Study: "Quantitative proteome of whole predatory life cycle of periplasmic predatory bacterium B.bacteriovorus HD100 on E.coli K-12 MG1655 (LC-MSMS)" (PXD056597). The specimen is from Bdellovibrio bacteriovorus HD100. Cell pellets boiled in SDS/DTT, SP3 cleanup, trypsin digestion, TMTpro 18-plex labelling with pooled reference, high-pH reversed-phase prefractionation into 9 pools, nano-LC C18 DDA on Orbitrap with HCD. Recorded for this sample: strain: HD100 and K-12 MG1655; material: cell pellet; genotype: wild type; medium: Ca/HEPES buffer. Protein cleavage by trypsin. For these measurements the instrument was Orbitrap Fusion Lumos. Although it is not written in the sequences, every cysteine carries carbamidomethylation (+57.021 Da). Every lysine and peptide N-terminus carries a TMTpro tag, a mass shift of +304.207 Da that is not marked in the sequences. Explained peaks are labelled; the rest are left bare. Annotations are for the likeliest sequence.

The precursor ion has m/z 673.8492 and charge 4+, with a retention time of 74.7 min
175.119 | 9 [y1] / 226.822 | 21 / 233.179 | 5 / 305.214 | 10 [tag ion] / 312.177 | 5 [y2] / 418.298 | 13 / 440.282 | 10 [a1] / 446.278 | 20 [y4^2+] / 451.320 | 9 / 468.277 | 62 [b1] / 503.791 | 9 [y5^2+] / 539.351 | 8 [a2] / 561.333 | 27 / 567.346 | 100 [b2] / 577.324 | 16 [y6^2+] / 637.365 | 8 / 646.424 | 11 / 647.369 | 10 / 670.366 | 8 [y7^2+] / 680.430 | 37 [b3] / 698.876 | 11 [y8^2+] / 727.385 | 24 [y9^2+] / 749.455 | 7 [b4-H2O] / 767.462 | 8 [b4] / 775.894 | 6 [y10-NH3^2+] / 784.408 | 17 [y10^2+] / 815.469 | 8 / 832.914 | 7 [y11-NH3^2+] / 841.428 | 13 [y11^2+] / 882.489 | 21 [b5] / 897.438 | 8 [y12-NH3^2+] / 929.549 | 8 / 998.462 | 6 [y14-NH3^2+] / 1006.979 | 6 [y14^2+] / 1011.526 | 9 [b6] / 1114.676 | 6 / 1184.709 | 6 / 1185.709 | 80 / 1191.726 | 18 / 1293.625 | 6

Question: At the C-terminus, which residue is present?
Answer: Arginine, R.

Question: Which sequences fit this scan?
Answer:
  YVLSDENNGGWFDKFHR (0.99)

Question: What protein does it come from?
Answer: PLD phosphodiesterase domain-containing protein (Bd1257, Q6MNJ6), residues 416 to 432.